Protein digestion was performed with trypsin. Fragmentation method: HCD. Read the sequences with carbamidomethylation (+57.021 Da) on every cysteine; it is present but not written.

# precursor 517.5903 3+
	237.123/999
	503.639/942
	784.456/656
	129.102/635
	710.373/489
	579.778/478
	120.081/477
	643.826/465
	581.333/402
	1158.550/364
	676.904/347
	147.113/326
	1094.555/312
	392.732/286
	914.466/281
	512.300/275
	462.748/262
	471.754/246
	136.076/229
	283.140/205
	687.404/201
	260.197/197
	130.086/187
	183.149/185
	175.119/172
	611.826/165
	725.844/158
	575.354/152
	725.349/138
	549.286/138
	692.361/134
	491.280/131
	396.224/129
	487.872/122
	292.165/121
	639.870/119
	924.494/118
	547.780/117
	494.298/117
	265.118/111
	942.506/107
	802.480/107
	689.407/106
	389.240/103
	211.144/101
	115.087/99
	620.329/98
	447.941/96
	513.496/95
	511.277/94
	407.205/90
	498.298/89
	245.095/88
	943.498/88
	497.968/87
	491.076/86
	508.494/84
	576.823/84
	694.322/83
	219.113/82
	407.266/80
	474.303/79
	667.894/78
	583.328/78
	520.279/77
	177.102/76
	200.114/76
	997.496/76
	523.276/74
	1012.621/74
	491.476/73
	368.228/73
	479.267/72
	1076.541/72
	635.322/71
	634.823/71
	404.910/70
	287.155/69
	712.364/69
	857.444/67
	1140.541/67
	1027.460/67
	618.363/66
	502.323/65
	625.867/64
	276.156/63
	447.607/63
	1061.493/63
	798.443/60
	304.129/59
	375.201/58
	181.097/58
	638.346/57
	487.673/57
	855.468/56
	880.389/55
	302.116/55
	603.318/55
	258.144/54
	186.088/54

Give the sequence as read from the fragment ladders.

Precursor: m/z 517.5903; charge: 3+; neutral mass: 1549.749 Da.

The y series is read from the C-terminus and starts from water plus a proton (19.018):
y1 147.113: +128.095 = K
y2 260.197: +113.084 = L/I
y3 407.266: +147.069 = F
y4 494.298: +87.032 = S
y5 581.333: +87.035 = S
y6 710.373: +129.040 = E
y7 857.444: +147.071 = F
y8 914.466: +57.022 = G
y9 1061.493: +147.027 = M(+15.99)
y10 1158.550: +97.057 = P
The gap from the last y ion to the whole peptide (MH+) is 392.21, which corresponds to a gap of unknown composition

b fragments, read from the N-terminus, starting with one proton (1.007):
b2 265.118: +264.111 = a gap that could be T + Y
b? 694.322: +429.204 = a gap of unknown composition

Across the two ladders, b 265.118 to the complement of y 1158.550: 128.10 = K

Combined: [gap 264.111]KPM[Oxidation]GFESSFLK. These steps give only the mass of each gap. L is written for L/I.

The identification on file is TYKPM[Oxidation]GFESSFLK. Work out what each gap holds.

Gap 264.111 -> TY (264.111)
Total: 1549.749 Da calculated, 1549.749 Da from the precursor.

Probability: 99%
Annotation: y1 at 147.113 | y2 at 260.197 | y3 at 407.266 | y4 at 494.298 | y5 at 581.333 | y6 at 710.373 | y7 at 857.444 | y8 at 914.466 | y9 at 1061.493 | y10 at 1158.550 | y10 2+ at 579.778 | y11 2+ at 643.826 | b2 at 265.118 | b6 at 694.322 | y1-H2O at 129.102 | y1-NH3 at 130.086 | y6-H2O at 692.361 | y9-CH4SO at 997.496 | y10-CH4SO at 1094.555 | y10-H2O at 1140.541 | y10-CH4SO 2+ at 547.780 | y11-CH4SO 2+ at 611.826 | y11-H2O 2+ at 634.823 | b3-H2O at 375.201 | a2 at 237.123 | internal-PM[Oxidation]G at 302.116 | imm. F at 120.081 | imm. Y at 136.076 | y11-H2O 2+ 13C at 635.322